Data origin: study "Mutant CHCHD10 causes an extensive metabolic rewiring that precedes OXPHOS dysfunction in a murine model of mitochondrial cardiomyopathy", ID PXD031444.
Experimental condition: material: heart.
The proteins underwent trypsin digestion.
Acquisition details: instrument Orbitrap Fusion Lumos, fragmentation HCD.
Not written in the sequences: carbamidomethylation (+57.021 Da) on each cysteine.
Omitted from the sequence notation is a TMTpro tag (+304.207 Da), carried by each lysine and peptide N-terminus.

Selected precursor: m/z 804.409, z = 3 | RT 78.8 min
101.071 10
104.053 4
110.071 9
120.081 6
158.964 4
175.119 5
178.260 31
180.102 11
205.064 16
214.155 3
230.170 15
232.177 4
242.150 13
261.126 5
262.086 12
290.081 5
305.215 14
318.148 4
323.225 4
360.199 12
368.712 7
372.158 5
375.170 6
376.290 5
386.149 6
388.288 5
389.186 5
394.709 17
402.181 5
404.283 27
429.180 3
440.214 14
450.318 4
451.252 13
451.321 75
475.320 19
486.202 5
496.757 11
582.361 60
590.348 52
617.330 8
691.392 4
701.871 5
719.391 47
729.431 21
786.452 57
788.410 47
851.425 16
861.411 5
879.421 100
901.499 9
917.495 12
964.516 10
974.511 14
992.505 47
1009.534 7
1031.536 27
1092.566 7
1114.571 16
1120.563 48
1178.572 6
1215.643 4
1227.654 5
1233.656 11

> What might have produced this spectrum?
VADECIQIM(ox)GGMGFMK, high

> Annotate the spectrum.
- 451.321: y1
- 582.361: y2
- 729.431: y3
- 786.452: y4
- 917.495: y5
- 974.511: y6
- 1031.536: y7
- 1178.572: y8
- 404.283: b1
- 475.320: b2
- 590.348: b3
- 719.391: b4
- 879.421: b5
- 992.505: b6
- 1120.563: b7
- 1233.656: b8
- 1114.571: y8-CH4SO
- 1227.654: y9-CH4SO
- 861.411: b5-H2O
- 1215.643: b8-H2O
- 376.290: a1
- 691.392: a4
- 851.425: a5
- 964.516: a6
- 1092.566: a7
- 205.064: M(ox)G internal
- 214.155: IQ-CO internal
- 242.150: IQ internal
- 261.126: IM(ox) internal
- 262.086: M(ox)GG internal
- 290.081: EC internal
- 318.148: IM(ox)G internal
- 375.170: IM(ox)GG internal
- 389.186: QIM(ox) internal
- 402.181: CIQ internal
- 101.071: immonium Q
- 104.053: immonium M
- 120.081: immonium F
- 305.215: cleaved tag